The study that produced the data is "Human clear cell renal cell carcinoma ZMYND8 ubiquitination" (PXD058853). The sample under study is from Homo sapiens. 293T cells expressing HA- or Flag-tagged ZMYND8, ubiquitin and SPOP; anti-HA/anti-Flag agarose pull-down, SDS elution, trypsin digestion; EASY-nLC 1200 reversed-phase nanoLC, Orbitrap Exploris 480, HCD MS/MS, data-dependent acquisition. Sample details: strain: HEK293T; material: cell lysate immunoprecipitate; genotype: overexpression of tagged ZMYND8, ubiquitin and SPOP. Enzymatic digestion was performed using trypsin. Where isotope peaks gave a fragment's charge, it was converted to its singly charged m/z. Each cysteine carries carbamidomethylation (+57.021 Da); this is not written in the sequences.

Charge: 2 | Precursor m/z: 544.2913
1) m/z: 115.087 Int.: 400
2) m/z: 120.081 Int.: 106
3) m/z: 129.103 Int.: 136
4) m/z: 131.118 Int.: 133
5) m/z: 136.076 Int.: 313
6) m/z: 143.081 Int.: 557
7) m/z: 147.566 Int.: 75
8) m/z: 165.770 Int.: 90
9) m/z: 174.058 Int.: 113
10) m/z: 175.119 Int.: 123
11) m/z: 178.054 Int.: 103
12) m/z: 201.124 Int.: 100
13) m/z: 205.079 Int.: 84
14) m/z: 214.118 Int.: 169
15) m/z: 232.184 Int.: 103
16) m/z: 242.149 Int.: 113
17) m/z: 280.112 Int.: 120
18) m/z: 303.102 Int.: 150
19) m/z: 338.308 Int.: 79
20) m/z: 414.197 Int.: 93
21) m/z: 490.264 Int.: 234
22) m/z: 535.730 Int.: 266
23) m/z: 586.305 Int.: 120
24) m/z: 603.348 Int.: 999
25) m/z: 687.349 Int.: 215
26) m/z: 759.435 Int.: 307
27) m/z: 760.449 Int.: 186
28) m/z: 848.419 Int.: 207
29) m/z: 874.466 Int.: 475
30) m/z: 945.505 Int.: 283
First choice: AAADGVLSEVR
ID confidence: 99%
Molecular formula: C45H78N14O17; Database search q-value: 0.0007; Stretches of unproven order: G5-V6, S8-V10
Fragment matches: 175.12 (y1), 490.26 (y4), 603.35 (y5), 759.44 (y7), 874.47 (y8), 945.51 (y9), 143.08 (b2), 214.12 (b3), 115.09 (a2), 201.12 (internal LS)